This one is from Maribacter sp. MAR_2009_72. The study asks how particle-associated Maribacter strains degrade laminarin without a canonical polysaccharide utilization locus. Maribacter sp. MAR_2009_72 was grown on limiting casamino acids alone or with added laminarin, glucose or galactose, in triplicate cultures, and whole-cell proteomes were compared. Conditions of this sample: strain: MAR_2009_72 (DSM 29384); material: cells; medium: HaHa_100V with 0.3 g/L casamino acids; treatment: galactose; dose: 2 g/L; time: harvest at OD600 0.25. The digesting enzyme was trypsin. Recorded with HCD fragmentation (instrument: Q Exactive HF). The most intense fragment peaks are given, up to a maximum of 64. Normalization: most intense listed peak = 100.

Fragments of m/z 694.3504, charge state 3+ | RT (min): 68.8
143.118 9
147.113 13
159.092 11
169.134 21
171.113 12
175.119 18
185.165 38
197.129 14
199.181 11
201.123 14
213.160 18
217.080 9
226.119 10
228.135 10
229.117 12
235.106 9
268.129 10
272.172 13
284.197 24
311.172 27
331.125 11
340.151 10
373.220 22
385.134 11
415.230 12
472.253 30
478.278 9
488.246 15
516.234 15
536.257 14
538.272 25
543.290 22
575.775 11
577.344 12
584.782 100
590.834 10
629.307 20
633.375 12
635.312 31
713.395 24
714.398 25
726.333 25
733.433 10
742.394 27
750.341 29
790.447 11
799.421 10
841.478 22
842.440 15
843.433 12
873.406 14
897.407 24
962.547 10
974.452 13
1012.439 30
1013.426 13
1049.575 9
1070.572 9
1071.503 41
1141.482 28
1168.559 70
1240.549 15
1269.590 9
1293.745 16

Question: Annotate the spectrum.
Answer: 175.119 y1+, 272.172 y2+, 373.220 y3+, 488.246 y4+, 635.312 y5+, 750.341 y6+, 897.407 y7+, 1012.439 y8+, 1141.482 y9+, 1240.549 y10+, 841.478 b8+

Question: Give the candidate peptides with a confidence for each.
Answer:
  SKDNAIIVVEDFDFDTPR (confidence 0.90)

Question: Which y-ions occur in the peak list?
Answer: y1, y2, y3, y4, y5, y6, y7, y8, y9 and y10.

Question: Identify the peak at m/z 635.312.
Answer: The peak at m/z 635.312 belongs to y5+, i.e. the last 5 residues (FDTPR), charge 1+.